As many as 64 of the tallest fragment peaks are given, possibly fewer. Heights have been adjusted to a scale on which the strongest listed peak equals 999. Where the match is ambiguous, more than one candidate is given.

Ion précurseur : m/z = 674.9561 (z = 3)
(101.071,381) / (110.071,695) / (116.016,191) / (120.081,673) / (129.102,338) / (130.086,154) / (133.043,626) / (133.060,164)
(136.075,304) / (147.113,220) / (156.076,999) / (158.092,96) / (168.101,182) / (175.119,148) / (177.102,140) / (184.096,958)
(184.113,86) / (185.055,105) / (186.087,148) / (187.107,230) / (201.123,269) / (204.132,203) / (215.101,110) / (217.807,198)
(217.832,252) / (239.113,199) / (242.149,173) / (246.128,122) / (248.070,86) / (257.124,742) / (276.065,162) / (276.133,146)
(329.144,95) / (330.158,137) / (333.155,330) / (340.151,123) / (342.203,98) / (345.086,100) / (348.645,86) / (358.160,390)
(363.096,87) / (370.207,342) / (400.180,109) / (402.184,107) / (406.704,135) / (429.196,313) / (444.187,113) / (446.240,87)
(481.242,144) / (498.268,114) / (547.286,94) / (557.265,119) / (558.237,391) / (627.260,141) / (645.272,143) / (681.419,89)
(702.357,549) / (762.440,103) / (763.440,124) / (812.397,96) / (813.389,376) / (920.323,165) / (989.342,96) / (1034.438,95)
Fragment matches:
101.071  immonium Q
110.071  immonium H
120.081  immonium F
133.043  immonium C(cam)
156.076  y1
158.092  int QG-CO
186.087  int QG
201.123  a1
215.101  b3(2+)
239.113  y2-H2O
242.149  int LQ
248.070  int SC[Carbamidomethyl]
257.124  y2
276.065  int C[Carbamidomethyl]D
276.133  int FQ
333.155  int QGF
340.151  b2-H2O
345.086  int SC[Carbamidomethyl]D-H2O
358.160  b2
363.096  int SC[Carbamidomethyl]D
370.207  y3
406.704  y7-H2O(2+)
429.196  b3
446.240  int LQGF
481.242  y4-NH3
498.268  y4
558.237  b4
627.260  b5-H2O
645.272  b5
702.357  y6
812.397  y7-H2O
813.389  y7-NH3
920.323  b7
Match: K[Succinyl]EAESC[Carbamidomethyl]DC[Carbamidomethyl]LQGFQLTH (prob. 90%)
Modifications: succinylation on K1, carbamidomethylation on C6 and carbamidomethylation on C8
Molecular formula: C83H127N23O32S2
Calculated mass: 2021.8459 Da
Share of listed intensity explained: 64%
Cleavages seen: 10 of 15
Neutral mass: 2021.846 Da

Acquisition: Sample species: Mus musculus. The study asks how lysine succinylation of brain proteins changes after intracerebral hemorrhage in mice. Hemorrhage was induced by collagenase injection into the left striatum, with saline-injected sham controls. Brain tissue was taken 3 days later for label-free quantitative succinylproteomics, with three biological replicates per group. Sample details: strain: C57BL/6; material: brain tissue; treatment: sham (saline injection); time: 3 days after surgery; extract: succinyllysine-enriched peptides. The proteins underwent trypsin digestion. MS/MS on Q Exactive HF, fragmentation by HCD.